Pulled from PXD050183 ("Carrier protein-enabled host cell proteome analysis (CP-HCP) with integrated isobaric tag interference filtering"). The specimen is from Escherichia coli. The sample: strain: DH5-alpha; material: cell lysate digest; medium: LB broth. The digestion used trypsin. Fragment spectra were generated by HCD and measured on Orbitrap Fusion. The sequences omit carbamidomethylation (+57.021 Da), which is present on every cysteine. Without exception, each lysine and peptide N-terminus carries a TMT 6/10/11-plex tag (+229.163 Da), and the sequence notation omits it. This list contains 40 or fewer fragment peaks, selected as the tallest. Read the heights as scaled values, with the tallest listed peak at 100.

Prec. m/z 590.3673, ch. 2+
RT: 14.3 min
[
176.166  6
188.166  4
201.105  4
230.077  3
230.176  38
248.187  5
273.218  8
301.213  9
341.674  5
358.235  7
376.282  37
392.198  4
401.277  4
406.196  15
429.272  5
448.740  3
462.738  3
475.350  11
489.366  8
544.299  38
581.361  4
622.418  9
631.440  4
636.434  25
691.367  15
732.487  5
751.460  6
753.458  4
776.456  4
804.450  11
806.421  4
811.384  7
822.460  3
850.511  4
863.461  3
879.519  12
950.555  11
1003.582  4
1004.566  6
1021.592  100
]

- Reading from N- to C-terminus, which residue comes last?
  Lysine (K).

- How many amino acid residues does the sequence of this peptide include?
  7 residues long.

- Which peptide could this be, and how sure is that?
  - AGADFIK, probability 0.99

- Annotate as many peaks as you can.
  544.30 -> b(4); 376.28 -> y(1); 636.43 -> y(3); 691.37 -> b(5); 879.52 -> y(6); 804.45 -> b(6); 301.21 -> b(1); 273.22 -> a(1); 489.37 -> y(2); 358.24 -> b(2); 751.46 -> y(4); 429.27 -> b(3); 776.46 -> a(6); 401.28 -> a(3); 581.36 -> prec-H2O(2+)

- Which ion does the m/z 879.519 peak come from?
  That's y(6) at m/z 879.519, in other words the last 6 residues (GADFIK), charge 1+.